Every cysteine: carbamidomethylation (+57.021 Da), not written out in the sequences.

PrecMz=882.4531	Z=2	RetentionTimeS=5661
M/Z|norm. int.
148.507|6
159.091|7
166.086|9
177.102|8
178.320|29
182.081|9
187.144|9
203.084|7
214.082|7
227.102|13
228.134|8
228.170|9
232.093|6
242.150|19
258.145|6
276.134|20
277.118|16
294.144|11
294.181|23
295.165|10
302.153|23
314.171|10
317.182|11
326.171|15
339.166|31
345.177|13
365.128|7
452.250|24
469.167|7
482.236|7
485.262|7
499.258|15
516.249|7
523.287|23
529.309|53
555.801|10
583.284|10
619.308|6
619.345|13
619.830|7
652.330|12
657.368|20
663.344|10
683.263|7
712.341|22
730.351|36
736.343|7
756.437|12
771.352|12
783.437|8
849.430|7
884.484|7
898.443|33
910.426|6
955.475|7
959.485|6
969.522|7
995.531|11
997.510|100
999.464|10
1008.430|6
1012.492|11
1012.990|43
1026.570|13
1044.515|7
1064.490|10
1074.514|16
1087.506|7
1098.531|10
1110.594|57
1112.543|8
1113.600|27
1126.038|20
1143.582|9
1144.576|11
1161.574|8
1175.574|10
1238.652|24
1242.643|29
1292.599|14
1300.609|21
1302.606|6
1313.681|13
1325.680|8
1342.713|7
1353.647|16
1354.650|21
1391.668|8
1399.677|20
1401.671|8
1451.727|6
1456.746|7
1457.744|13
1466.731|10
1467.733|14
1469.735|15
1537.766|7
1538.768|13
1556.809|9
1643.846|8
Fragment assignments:
182.081	y1
214.082	int SSG-H2O
232.093	int SSG
258.145	int SGL
295.165	y2
317.182	a4
345.177	b4
482.236	b5
499.258	b10 2+
555.801	b11 2+
583.284	b6
619.830	b12 2+
663.344	b13 2+
712.341	b7-H2O
730.351	b7
849.430	y8-NH3
898.443	b9
997.510	b10
1110.594	b11
1238.652	b12
1325.680	b13
1451.727	b15-H2O
1469.735	b15
First choice: TSGVHTFPAVLQSSGLY (prob. 99%)
Modified residues: none
Chemical formula: C80H122N20O25
Calculated mass: 1762.8890 Da
Precursor error: +1.5 ppm
Intensity explained: 30%
Bonds covered: 11 of 16
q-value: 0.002
Precursor neutral mass: 1762.892 Da

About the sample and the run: Sample from Homo sapiens. Sample details: method: Orbitrap Fusion Lumos, chymotrypsin digest, EThcD. Protein cleavage by chymotrypsin. The experiment used HCD for fragmentation.